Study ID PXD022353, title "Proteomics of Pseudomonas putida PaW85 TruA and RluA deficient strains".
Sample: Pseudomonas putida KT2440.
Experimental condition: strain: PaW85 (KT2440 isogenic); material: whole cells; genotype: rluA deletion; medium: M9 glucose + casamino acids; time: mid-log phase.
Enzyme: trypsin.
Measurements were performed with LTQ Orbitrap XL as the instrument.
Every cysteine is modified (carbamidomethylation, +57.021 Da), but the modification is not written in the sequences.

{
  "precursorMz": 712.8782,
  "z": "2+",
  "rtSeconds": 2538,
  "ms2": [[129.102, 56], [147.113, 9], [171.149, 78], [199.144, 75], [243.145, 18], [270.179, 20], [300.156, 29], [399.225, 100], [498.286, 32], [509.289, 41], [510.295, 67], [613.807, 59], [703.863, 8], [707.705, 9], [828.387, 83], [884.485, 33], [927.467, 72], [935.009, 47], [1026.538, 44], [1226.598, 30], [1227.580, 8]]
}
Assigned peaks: 147.113 [y1], 828.387 [y7], 927.467 [y8], 1226.598 [y11], 613.807 [y11 2+], 199.144 [b2], 270.179 [b3], 399.225 [b4], 498.286 [b5], 1026.538 [b10], 129.102 [y1-H2O], 171.149 [a2], 703.863 [parent-H2O 2+], 300.156 [int VAE]
ID: VVAEVVSQ(deam)GRHDK
Match confidence: medium, 75%
Next best: VVAEVVSQGR(cit)HDK (very low, 15%)
Too few site-determining ions to place the modification firmly.
Protein's organism: Pseudomonas putida